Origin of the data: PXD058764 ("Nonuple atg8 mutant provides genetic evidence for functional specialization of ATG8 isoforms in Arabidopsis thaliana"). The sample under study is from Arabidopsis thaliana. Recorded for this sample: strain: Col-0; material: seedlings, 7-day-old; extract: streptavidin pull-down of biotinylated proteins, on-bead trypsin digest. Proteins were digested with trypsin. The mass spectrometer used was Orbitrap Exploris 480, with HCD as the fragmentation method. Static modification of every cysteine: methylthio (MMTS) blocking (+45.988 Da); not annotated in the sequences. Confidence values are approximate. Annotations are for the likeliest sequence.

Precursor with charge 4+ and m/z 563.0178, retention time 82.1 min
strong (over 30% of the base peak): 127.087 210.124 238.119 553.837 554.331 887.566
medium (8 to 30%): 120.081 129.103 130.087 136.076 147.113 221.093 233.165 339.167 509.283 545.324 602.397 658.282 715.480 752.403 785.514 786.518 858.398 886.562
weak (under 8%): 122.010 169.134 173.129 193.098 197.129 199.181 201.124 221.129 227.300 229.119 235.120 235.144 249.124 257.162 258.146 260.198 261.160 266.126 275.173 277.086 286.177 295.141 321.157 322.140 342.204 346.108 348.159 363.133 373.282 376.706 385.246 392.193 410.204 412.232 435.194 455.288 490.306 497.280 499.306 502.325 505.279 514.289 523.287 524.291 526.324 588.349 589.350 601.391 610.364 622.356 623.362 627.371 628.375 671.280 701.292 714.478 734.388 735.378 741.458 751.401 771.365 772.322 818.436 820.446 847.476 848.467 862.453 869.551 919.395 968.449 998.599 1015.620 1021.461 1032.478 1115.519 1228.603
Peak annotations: 120.08 (F immonium), 129.10 (y1-H2O+), 130.09 (y1-NH3+), 136.08 (Y immonium), 147.11 (y1+), 233.17 (a2+), 257.16 (y2-H2O+), 258.15 (y2-NH3+), 261.16 (b2+), 275.17 (y2+), 412.23 (y3+), 658.28 (y5+), 771.37 (y6+), 858.40 (y7+), 1021.46 (y8+), 1032.48 (b9+), 1228.60 (b11+)
Best candidate: LFTFEGHEAPVYSICPHQK
Conf.: 0.99
Runners-up: none close
Monoisotopic mass: 2248.0445 Da; Share of listed intensity explained: 18%; Bond coverage: 9 of 18; Measured neutral mass: 2248.042 Da